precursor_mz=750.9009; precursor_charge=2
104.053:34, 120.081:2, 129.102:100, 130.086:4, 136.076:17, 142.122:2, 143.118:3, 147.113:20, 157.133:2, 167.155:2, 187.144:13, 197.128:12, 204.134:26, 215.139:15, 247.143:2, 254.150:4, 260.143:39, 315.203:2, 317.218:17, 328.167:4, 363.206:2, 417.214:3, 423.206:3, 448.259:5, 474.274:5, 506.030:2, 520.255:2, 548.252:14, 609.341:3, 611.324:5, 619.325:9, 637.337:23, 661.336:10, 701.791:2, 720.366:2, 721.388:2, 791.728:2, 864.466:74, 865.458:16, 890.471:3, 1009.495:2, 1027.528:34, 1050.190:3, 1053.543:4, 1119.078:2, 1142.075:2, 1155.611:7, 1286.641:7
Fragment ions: [(104.053, "imm M"), (129.102, "y1-18"), (130.086, "y1-17"), (136.076, "imm Y"), (147.113, "y1"), (187.144, "a2"), (197.128, "b2-18"), (204.134, "y2"), (215.139, "b2"), (254.150, "internal-PGV"), (260.143, "internal-MK"), (317.218, "y3"), (328.167, "b3-18"), (417.214, "internal-YPGV"), (423.206, "internal-MKY"), (448.259, "y4"), (474.274, "b4"), (520.255, "internal-MKYP"), (548.252, "internal-PGVYM"), (609.341, "a5"), (611.324, "y5"), (619.325, "b5-18"), (637.337, "b5"), (661.336, "internal-PGVYML"), (864.466, "y8"), (890.471, "b8"), (1027.528, "y9"), (1053.543, "b9")]
Peptide candidates:
- LTMKYPGVYMLGK, high
Mods: none; Calculated monoisotopic mass: 1499.7880 Da; Precursor mass error: -0.5 ppm; Residues the ladder does not order: L1-T2, M3-K4, P6-V8

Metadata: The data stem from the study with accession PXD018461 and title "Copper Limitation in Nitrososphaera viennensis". The biological source of the sample is Nitrososphaera viennensis EN76. Recorded for this sample: strain: EN76; material: cells; treatment: copper limitation (TETA chelator); time: 13 days; extract: TRIzol protein extract. Protein cleavage by trypsin. Tandem mass spectra were obtained on Q Exactive Plus. Note that fragments of known charge are reported as if singly charged.